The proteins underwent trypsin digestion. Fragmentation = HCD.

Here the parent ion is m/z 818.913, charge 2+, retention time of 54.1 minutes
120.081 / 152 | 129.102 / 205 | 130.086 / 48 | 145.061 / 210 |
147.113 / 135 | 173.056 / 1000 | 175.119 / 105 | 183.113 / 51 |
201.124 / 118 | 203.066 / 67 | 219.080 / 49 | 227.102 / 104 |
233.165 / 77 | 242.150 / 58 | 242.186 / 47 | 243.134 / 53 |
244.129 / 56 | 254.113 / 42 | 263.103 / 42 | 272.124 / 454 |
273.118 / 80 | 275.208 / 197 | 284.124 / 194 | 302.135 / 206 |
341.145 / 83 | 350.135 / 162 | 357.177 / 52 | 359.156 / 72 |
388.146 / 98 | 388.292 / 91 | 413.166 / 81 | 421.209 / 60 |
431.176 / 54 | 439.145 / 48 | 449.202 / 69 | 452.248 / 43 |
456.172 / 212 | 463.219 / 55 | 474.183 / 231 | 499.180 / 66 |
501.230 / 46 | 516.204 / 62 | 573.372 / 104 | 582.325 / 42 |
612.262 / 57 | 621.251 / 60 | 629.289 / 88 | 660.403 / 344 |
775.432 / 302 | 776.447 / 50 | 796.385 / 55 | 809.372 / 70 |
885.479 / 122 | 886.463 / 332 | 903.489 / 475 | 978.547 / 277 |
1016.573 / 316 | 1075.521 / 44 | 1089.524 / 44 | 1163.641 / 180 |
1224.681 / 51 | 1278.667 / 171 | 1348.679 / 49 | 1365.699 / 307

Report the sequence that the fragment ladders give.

The 2+ precursor ion, m/z 818.913, has neutral mass 1635.811 Da.

The y-ion series, read from the C-terminus, with a start of 19.018 (water plus a proton):
y1 147.113: +128.095 = K
y2 275.208: +128.095 = K
y3 388.292: +113.084 = L/I
y5 573.372: +185.080 = possibly A + N, or G + Q
y6 660.403: +87.031 = S
y7 775.432: +115.029 = D
y8 903.489: +128.057 = Q
y9 1016.573: +113.084 = L/I
y10 1163.641: +147.068 = F
y11 1278.667: +115.026 = D
y12 1365.699: +87.032 = S
Difference between MH+ and the last y ion: 271.12 = possibly D + R

b series | from N-terminus | start H+ (1.007):
b? 173.056: +172.049 = possibly D + G
b? 272.124: +99.068 = V
b? 359.156: +87.032 = S
b? 474.183: +115.027 = D
b? 621.251: +147.068 = F

What the steps support is [172.049]VSDFLQDS[185.080]LKK; they leave the rest open. Each L may be isoleucine.

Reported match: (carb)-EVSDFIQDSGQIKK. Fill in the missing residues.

172.049 = (carb)-E (calculated 172.048)
185.080 = GQ (calculated 185.080)
The peptide's calculated mass is 1635.810 Da.

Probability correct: 99%
Marked peaks: [(173.056, "b1"), (903.489, "y8"), (272.124, "b2"), (660.403, "y6"), (886.463, "y8-17"), (1016.573, "y9"), (1365.699, "y12"), (775.432, "y7"), (474.183, "b4"), (456.172, "b4-18"), (145.061, "a1"), (302.135, "int(VSD)"), (129.102, "y1-18"), (275.208, "y2"), (284.124, "int(VSD-18)"), (1163.641, "y10"), (1278.667, "y11"), (350.135, "int(SDF)"), (120.081, "F immonium"), (147.113, "y1"), (885.479, "y8-18"), (573.372, "y5"), (388.146, "int(QDSG)"), (388.292, "y3"), (341.145, "b3-18"), (273.118, "int(SGQ)"), (359.156, "b3"), (449.202, "int(VSDF)"), (203.066, "int(SD)"), (621.251, "b5"), (242.150, "int(IQ)"), (244.129, "a2"), (463.219, "int(SDFI)"), (357.177, "int(IQD)"), (1348.679, "y12-17"), (130.086, "y1-17"), (242.186, "int(IK)"), (452.248, "y8(2+)"), (263.103, "int(DF)"), (582.325, "y10(2+)"), (254.113, "b2-18")]